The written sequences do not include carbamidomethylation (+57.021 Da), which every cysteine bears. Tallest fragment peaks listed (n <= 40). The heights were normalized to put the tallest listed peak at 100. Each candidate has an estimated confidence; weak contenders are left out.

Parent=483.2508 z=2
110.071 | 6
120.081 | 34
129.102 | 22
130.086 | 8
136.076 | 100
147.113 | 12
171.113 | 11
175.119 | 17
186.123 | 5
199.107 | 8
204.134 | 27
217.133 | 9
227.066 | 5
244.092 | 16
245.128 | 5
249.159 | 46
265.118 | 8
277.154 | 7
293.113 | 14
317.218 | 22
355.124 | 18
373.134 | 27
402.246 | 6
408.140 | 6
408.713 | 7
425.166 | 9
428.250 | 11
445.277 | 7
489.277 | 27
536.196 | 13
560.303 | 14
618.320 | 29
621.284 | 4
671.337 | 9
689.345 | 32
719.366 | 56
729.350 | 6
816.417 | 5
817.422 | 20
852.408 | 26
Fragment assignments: 147.11 -> y1 | 204.13 -> y2 | 317.22 -> y3 | 445.28 -> y4 | 560.30 -> y5 | 689.35 -> y6 | 852.41 -> y7 | 277.15 -> b2 | 129.10 -> y1-H2O | 130.09 -> y1-NH3 | 186.12 -> y2-H2O | 428.25 -> y4-NH3 | 671.34 -> y6-H2O | 249.16 -> a2 | 171.11 -> internal IG | 244.09 -> internal DQ | 265.12 -> internal YE-CO | 293.11 -> internal YE | 355.12 -> internal EDQ-H2O | 373.13 -> internal EDQ | 408.14 -> internal YED | 536.20 -> internal YEDQ | 136.08 -> imm Y
Sequence: IYEDQIGK
Confidence: confident, 99%
Molecular formula: C43H68N10O15
Monoisotopic mass: 964.4866 Da
Error: +0.5 ppm
Share of listed intensity explained: 65%
Backbone bonds with an ion: 7 of 7
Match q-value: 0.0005
Peptide ends: one end was not made by the enzyme
Residues whose order the peaks leave open: none

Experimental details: The study covers Spodoptera frugiperda and Trichoplusia ni. Sample conditions: strain: Sf21; material: cells; extract: tryptic peptides, high pH reversed-phase prefractionated; method: MaxQuant Andromeda peak list, HCD FTMS. Enzyme: trypsin. Fragment m/z values are singly charged equivalents where a charge could be assigned, and as recorded otherwise.